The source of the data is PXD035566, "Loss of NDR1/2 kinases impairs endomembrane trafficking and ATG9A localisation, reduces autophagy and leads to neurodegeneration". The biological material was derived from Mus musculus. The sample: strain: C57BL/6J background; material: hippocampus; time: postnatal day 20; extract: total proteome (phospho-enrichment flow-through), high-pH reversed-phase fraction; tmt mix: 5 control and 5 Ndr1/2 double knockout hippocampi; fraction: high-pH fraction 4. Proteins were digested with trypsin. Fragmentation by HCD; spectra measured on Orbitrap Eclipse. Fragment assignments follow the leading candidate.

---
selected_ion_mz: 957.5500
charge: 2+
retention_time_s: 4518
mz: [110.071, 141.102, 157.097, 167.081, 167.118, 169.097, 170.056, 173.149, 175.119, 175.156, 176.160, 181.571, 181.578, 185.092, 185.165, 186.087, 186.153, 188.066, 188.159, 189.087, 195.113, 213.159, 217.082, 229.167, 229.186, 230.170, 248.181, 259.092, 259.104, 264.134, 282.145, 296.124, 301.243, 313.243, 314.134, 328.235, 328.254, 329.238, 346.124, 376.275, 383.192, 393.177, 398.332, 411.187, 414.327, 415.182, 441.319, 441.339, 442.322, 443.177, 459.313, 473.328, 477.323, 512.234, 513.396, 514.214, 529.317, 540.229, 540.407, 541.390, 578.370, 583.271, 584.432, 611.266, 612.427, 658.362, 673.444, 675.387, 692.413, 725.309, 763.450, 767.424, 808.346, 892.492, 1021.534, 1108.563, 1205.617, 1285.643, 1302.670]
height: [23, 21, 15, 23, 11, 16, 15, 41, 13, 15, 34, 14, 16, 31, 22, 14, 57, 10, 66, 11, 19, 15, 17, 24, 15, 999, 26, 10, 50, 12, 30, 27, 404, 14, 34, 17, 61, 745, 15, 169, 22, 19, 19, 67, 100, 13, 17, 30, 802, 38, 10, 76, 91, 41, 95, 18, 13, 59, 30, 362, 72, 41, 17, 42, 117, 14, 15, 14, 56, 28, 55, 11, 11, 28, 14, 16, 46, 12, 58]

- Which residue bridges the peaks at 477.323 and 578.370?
  Spacing 101.047 -> threonine (T), residue mass 101.048.

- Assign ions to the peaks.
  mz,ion
141.102,internal AP-CO
157.097,internal PS-CO
167.081,internal PS-H2O
167.118,internal PP-CO
169.097,internal AP
185.092,internal PS
185.165,internal LV-CO
186.087,internal AN
189.087,internal SE-CO
195.113,internal PP
213.159,internal LV
217.082,internal SE
230.170,intact tag
259.092,internal EE
264.134,internal PPS-H2O
282.145,internal PPS
296.124,internal PSE-H2O
301.243,a1
314.134,internal PSE
329.238,b1
346.124,internal SEE
376.275,y1
411.187,internal PPSE
414.327,a2
442.322,b2
443.177,internal PSEE
459.313,y2-H2O
477.323,y2
513.396,a3
514.214,internal PSEEA
540.229,internal PPSEE
541.390,b3
578.370,y3
584.432,a4
611.266,internal PPSEEA
612.427,b4
675.387,y4-NH3
692.413,y4
763.450,y5
892.492,y6
1021.534,y7
1108.563,y8
1205.617,y9
1285.643,y10-NH3
1302.670,y10

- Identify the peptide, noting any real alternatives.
  [TMT6plex]-VLVAPPSEEANTTK[TMT6plex], high, 99%

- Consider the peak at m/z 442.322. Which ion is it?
  m/z 442.322 represents b2, namely the first 2 residues (VL), charge 1+.

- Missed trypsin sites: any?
  None present.

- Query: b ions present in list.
  b1, b2, b3 and b4.